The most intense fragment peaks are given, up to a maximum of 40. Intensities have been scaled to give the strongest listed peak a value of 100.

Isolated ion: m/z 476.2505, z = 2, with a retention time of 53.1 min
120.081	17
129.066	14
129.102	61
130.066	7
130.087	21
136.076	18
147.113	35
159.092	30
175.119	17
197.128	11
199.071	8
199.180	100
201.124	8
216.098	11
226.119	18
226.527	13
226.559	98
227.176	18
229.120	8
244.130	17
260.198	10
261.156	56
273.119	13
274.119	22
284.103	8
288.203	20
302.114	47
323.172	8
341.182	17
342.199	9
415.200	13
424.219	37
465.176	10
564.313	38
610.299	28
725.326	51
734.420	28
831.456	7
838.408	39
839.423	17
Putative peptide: ILDWYNK
Est. probability: 0.99
Formula: C46H66N10O12 | Calculated mass: 950.4862 Da | Precursor error: +0.3 ppm | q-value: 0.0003 | Protein: Transaldolase (FOMPIDRAFT_1025945, S8F8Q4) | Residues: 184-190 | Observed mass: 950.486 Da
Fragment ions: {"y1-H2O": 129.102, "y1-NH3": 130.087, "Y immonium": 136.076, "y1": 147.113, "W immonium": 159.092, "a2": 199.180, "int LD-CO": 201.124, "b2": 227.176, "int LD": 229.120, "y2-NH3": 244.130, "y2": 261.156, "int DW-CO": 274.119, "int DW": 302.114, "b3": 342.199, "int LDW": 415.200, "y3": 424.219, "int DWY": 465.176, "y4": 610.299, "y5": 725.326, "y6": 838.408}

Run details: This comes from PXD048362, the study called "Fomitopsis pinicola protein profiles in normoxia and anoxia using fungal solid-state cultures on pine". Derived from Fomitopsis pinicola. The protein sample was treated with trypsin for digestion. These spectra were measured on Orbitrap Exploris 480.